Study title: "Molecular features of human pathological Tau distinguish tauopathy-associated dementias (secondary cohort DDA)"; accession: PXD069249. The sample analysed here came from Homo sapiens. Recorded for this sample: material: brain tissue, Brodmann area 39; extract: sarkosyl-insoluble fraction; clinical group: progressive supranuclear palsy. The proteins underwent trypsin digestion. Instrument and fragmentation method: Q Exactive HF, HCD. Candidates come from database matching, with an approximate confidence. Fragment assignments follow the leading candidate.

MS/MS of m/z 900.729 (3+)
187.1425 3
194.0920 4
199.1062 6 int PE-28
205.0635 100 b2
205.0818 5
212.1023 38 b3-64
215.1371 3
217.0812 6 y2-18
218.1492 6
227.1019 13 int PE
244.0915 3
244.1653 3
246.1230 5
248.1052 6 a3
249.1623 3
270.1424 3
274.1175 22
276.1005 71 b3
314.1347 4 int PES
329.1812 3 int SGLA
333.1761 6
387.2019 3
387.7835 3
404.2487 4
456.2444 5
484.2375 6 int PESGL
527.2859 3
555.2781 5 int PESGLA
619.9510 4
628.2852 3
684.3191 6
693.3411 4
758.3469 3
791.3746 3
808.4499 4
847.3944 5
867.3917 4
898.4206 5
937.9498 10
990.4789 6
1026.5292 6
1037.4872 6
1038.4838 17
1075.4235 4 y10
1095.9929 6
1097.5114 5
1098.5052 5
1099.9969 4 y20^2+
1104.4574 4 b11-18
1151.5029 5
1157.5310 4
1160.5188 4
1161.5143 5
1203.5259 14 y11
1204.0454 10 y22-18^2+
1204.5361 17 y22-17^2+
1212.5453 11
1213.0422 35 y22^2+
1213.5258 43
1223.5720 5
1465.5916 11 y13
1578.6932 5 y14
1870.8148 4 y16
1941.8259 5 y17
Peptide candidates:
#1 M(+15.99)GAPESGLAEYLFDKHTLGDSDN(+0.98)ES [80%]